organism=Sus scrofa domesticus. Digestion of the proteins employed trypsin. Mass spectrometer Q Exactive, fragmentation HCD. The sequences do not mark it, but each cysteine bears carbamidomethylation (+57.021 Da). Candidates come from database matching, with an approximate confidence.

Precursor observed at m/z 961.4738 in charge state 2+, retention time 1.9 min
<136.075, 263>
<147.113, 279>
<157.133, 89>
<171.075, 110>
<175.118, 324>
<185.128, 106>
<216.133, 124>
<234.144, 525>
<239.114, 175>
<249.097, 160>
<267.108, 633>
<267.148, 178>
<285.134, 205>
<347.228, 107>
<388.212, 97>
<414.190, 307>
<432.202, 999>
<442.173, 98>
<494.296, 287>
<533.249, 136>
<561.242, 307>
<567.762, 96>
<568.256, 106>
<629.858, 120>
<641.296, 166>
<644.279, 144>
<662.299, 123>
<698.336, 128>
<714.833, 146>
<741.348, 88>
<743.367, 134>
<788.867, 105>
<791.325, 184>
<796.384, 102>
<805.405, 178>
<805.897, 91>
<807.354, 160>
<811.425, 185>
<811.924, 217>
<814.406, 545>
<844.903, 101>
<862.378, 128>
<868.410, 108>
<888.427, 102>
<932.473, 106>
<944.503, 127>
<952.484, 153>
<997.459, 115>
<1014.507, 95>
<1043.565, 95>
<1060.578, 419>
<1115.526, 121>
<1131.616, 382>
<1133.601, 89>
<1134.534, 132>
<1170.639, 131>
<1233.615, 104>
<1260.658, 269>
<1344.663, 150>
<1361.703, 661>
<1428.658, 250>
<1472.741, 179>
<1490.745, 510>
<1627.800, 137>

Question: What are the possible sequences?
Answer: FFHETEAPRPTDFLSK 99%

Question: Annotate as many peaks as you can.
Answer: 147.113 is y1; 216.133 is y2-H2O; 234.144 is y2; 239.114 is internal-HE-CO; 249.097 is internal-HE-H2O; 267.108 is internal-HE; 267.148 is a2; 285.134 is internal-FH; 347.228 is y3; 414.190 is b3-H2O; 432.202 is b3; 494.296 is y4; 533.249 is a4; 561.242 is b4; 644.279 is b5-H2O; 662.299 is b5; 714.833 is b12^2+; 791.325 is b6; 805.405 is y14-H2O^2+; 805.897 is y14-NH3^2+; 814.406 is y14^2+; 844.903 is b14^2+; 862.378 is b7; 888.427 is b15^2+; 1060.578 is y9; 1115.526 is b9; 1131.616 is y10; 1260.658 is y11; 1344.663 is y12-NH3; 1361.703 is y12; 1428.658 is b12; 1472.741 is y13-H2O; 1490.745 is y13; 1627.800 is y14

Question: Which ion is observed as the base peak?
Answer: The ion at m/z 432.202 is b3, corresponding to the first 3 residues (FFH), charge 1+.

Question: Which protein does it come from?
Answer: NADH dehydrogenase [ubiquinone] 1 alpha subcomplex subunit 6 (A0A8D1W6V0), residues 132 to 147 (shared; other genes: 7).

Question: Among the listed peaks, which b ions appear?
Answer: b3, b4, b5, b6, b7, b9, b12, b14 and b15.